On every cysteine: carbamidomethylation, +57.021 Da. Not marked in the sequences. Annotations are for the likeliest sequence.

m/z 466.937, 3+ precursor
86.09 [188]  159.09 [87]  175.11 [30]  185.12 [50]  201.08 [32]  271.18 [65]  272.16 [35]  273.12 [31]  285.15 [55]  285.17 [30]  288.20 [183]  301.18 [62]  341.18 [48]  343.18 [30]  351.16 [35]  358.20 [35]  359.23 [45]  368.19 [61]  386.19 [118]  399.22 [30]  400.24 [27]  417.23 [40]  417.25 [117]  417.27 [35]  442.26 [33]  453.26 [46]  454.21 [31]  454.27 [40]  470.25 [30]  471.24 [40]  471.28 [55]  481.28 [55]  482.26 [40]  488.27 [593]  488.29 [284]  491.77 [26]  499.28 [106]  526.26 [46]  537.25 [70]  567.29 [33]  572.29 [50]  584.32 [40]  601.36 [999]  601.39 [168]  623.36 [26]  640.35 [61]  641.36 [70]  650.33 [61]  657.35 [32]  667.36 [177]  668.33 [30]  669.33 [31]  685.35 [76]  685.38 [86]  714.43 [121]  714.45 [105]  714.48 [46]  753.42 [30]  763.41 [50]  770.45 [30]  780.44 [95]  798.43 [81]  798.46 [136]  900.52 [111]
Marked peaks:
* 288.20 = y2
* 417.25 = y3
* 488.29 = y4
* 601.36 = y5
* 301.18 = y5^2+
* 714.45 = y6
* 900.52 = y7
* 499.28 = b5
* 685.38 = b6
* 798.46 = b7
* 271.18 = y2-17
* 442.26 = y7-17^2+
* 584.32 = y10-17^2+
* 368.19 = b4-18
* 481.28 = b5-18
* 482.26 = b5-17
* 667.36 = b6-18
* 668.33 = b6-17
* 780.44 = b7-18
* 770.45 = a7
Top candidate: LTNGIWILAELR
ID confidence: 0.99
Chemical formula: C65H107N17O17 | Theoretical neutral mass: 1397.8031 Da | Explained intensity: 49% | From protein: AP-2 complex subunit beta (AP2B1, P63010) | Location: 893-904

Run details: Material from Homo sapiens was analysed. Digestion was done with trypsin. The peptides were measured on TripleTOF 5600.